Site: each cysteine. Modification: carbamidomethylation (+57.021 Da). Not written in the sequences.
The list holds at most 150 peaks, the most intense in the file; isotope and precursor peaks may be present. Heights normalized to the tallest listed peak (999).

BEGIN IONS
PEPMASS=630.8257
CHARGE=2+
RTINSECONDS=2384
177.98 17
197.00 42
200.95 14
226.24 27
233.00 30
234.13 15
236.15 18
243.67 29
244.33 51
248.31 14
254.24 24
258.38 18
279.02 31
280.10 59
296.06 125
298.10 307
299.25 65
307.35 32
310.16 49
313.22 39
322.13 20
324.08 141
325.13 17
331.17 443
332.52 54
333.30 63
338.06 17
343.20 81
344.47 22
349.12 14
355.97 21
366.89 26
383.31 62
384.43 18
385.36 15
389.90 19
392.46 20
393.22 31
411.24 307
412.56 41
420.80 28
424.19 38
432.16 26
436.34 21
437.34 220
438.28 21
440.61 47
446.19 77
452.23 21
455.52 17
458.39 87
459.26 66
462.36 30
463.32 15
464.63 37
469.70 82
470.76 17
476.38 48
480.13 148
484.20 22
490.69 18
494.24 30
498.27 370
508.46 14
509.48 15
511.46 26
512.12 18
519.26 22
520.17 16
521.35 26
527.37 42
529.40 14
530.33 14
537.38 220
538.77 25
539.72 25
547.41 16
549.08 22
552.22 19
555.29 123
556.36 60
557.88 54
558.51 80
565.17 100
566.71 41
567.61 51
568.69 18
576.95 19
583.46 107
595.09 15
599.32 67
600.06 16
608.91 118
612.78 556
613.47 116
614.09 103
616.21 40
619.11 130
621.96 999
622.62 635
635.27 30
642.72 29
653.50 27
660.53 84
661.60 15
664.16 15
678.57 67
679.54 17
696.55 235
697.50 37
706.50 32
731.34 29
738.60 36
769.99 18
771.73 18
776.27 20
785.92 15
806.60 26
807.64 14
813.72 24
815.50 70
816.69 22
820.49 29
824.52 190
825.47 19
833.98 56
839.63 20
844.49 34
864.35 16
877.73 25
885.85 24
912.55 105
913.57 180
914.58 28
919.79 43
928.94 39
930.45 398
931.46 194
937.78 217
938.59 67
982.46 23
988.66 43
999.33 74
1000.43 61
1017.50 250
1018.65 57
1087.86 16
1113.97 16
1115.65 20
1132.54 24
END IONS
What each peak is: 244.33 y2, 331.17 y3, 446.19 y4, 583.46 y5, 696.55 y6, 824.52 y7, 937.78 y8, 469.70 y8^2+, 324.08 b2, 437.34 b3, 565.17 b4, 815.50 b6, 930.45 b7, 1017.50 b8, 226.24 y2-H2O, 313.22 y3-H2O, 660.53 b5-H2O, 912.55 b7-H2O, 913.57 b7-NH3, 296.06 a2, 537.38 a4, 621.96 p-H2O^2+, 438.28 b3 isotope, 661.60 b5-H2O isotope, 697.50 y6 isotope, 816.69 b6 isotope, 825.47 y7 isotope, 914.58 b7-NH3 isotope, 931.46 b7 isotope, 938.59 y8 isotope, 1018.65 b8 isotope
ID: CYLKLHDSPK (almost certain, 99%)
Mods: only the fixed ones; Monoisotopic mass: 1259.6332 Da; Backbone bonds with an ion: 7 of 9; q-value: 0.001; Observed mass: 1259.637 Da; Stretches of unproven order: C1-Y2, P9-K10

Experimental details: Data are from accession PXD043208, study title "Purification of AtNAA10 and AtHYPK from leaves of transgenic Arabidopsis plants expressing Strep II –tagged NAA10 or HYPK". Source organism: Arabidopsis thaliana. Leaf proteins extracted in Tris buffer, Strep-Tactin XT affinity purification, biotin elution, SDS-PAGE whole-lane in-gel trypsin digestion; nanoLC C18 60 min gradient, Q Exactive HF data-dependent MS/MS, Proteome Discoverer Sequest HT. Cleaved with trypsin. The fragmentation method was CID, and the measurements were made on Q Exactive HF. Low-resolution MS/MS; allow 0.5 m/z on fragment masses.